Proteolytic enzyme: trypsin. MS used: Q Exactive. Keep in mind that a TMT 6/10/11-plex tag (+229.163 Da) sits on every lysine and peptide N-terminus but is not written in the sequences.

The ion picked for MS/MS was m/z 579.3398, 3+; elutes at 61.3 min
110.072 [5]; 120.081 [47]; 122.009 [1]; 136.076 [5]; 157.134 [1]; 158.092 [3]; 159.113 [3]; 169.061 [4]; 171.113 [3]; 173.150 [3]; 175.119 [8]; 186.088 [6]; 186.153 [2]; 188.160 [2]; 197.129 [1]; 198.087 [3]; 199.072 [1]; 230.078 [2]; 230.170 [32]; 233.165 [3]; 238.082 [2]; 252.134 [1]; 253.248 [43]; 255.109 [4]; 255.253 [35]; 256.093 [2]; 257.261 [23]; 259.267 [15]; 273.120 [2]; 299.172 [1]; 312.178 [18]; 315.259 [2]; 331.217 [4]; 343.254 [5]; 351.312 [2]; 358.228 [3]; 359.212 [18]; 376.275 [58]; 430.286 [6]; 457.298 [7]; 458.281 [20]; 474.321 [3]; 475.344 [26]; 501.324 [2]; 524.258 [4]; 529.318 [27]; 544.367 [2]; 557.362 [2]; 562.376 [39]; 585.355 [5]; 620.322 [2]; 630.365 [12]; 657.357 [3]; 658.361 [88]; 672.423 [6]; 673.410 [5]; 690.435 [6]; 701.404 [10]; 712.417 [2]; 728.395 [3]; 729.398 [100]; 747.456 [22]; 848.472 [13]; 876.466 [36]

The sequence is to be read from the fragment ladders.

The precursor appears at m/z 579.3398 with charge 3+; its neutral mass is 1734.998 Da.

y series (read from the C-terminus; start 19.018, water plus a proton):
y1 376.275: +357.257 = K(+229.16)
y2 475.344: +99.069 = V
y3 562.376: +87.032 = S
y4 690.435: +128.059 = Q
y5 747.456: +57.021 = G
Step from the final y ion to the whole peptide (MH+): 988.55 = a gap, left open

b series read N-terminus first; origin at a proton (1.007):
b1 359.212: +358.205 = E with the terminal +229.16
b2 458.281: +99.069 = V
b3 529.318: +71.037 = A
b4 658.361: +129.043 = E
b5 729.398: +71.037 = A
b6 876.466: +147.068 = F

Joining the ladders at b 876.466 and y 747.456: 113.09 = L/I

Peptide match EVAEAFLGQSVK; calc. mass 1734.992 Da. The mass differences alone cannot distinguish L from I.

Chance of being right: 99%
Fragment matches:
y1: 376.28
y2: 475.34
y3: 562.38
y4: 690.44
y5: 747.46
b1: 359.21
b2: 458.28
b3: 529.32
b4: 658.36
b5: 729.40
b6: 876.47
y3-H2O: 544.37
y4-H2O: 672.42
y4-NH3: 673.41
a1: 331.22
a2: 430.29
a3: 501.32
a4: 630.37
a5: 701.40
a6: 848.47
internal GQ-CO: 158.09
internal VA: 171.11
internal GQ: 186.09
internal GQS-H2O: 255.11
internal GQS: 273.12
internal LGQ: 299.17
Imm-F: 120.08
tag ion: 230.17